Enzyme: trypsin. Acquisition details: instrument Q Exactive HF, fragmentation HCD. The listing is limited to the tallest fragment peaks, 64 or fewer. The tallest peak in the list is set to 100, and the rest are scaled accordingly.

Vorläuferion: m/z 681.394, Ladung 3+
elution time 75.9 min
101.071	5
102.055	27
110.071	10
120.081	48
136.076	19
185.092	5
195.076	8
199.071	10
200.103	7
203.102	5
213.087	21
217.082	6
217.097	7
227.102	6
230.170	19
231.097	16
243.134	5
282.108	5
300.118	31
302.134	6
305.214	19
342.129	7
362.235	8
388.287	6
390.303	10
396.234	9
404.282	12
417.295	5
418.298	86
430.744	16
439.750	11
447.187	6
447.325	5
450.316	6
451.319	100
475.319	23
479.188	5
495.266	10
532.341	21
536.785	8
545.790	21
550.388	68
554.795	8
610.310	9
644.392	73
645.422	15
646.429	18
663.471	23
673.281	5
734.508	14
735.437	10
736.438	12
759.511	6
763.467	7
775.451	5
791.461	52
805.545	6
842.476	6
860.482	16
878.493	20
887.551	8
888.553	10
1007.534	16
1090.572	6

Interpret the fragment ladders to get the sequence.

The precursor has m/z 681.394 and charge 3+, which gives a neutral mass of 2041.160 Da.

y fragments, read from the C-terminus, starting with one water and one proton (19.018):
y1 451.319: +432.301 = K(+304.21)
y2 550.388: +99.069 = V
y3 663.471: +113.083 = L/I
y4 734.508: +71.037 = A
y5 805.545: +71.037 = A
MH+ exceeds the last y ion by 1236.62, corresponding to unidentified residues

b ions, from the N-terminus, starting at a proton (1.007):
b1 418.298: +417.291 = L/I with the terminal +304.21
b3 644.392: +226.094 = tentatively E + P, order unknown
b4 791.461: +147.069 = F
b5 878.493: +87.032 = S
b6 1007.534: +129.041 = E

Joining the ladders at b 1007.534 and y 805.545: 230.10 = tentatively E + T, or M + V, order unknown

Together the steps give (+304.21)-L(226.094 Da)FSE(230.10 Da)AALVK(+304.21), with each open stretch written as its mass. L = Leu or Ile.

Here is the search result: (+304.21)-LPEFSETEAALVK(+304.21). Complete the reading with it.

226.094: PE, 226.095 by calculation
230.10: TE, 230.090 by calculation
Peptide mass: 2041.159 Da (calculated).

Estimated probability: 99%
Peak labels: 451.319 is y1; 550.388 is y2; 663.471 is y3; 734.508 is y4; 805.545 is y5; 418.298 is b1; 644.392 is b3; 791.461 is b4; 878.493 is b5; 1007.534 is b6; 860.482 is b5-H2O; 1090.572 is b7-H2O; 390.303 is a1; 763.467 is a4; 199.071 is internal SE-H2O; 203.102 is internal ET-CO; 213.087 is internal ET-H2O; 217.082 is internal SE; 227.102 is internal PE; 231.097 is internal ET; 302.134 is internal TEA; 102.055 is immonium E; 120.081 is immonium F; 305.214 is cleaved tag